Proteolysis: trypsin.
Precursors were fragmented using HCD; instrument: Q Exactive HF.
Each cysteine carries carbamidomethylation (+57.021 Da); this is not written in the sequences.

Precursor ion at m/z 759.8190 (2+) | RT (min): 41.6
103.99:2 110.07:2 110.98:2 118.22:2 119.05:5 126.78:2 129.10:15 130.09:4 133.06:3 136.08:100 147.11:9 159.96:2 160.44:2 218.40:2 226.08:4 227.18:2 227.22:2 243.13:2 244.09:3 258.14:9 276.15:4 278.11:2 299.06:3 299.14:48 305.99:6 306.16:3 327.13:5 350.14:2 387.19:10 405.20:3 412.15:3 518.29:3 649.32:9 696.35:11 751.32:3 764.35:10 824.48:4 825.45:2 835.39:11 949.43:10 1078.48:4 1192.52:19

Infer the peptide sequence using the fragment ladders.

The precursor ion at m/z 759.8190 carries charge 2+, so its neutral mass is 1517.623 Da.

y-ion series, C-terminus onward, starting at 19.018 (water plus a proton):
y1 147.11: +128.09 = K
y2 276.15: +129.04 = E
y3 405.20: +129.05 = E
y4 518.29: +113.09 = L/I
y5 649.32: +131.03 = M
y6 764.35: +115.03 = D
y7 835.39: +71.04 = A
y8 949.43: +114.04 = N
y9 1078.48: +129.05 = E
y10 1192.52: +114.04 = N
Delta mass, final y ion to intact peptide (MH+): 326.11 = a mass that would fit Y + Y

These steps get as far as [326.11]NENADMLEEK, leaving the gaps open. L is written for L/I.

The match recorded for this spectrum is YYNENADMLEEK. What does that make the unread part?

- YY: calculated 326.127, observed 326.11
The whole peptide comes to 1517.634 Da, against 1517.623 measured.

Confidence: 90%
Annotated peaks: 147.11 is y1, 276.15 is y2, 405.20 is y3, 518.29 is y4, 649.32 is y5, 764.35 is y6, 835.39 is y7, 949.43 is y8, 1078.48 is y9, 1192.52 is y10, 327.13 is b2, 129.10 is y1-18, 130.09 is y1-17, 258.14 is y2-18, 387.19 is y3-18, 299.14 is a2, 751.32 is p-17^2+, 226.08 is int(NE-18), 243.13 is int(LE), 244.09 is int(NE), 136.08 is imm(Y)